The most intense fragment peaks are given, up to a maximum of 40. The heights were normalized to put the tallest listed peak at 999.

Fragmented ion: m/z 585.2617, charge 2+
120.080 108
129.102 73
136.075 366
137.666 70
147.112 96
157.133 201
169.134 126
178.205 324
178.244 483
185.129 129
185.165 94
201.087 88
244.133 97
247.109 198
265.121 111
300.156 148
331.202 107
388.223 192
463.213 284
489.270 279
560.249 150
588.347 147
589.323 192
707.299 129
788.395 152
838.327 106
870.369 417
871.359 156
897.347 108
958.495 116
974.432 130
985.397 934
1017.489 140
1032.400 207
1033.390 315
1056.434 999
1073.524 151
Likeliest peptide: IADYFVESGF, carrying a sodium ion in place of a proton (+21.982 Da) at an undetermined site
ID confidence: doubtful
Fragment annotation: 120.08 = imm(F), 136.08 = imm(Y), 157.13 = a2, 185.13 = b2, 300.16 = b3, 707.30 = y6, 870.37 = y7, 985.40 = y8, 1056.43 = y9

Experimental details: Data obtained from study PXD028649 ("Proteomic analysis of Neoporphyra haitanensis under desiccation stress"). The material is from Pyropia haitanensis. The sample: material: thalli; treatment: hydrated (control). Protease: trypsin. Setup: Orbitrap Fusion Lumos, HCD.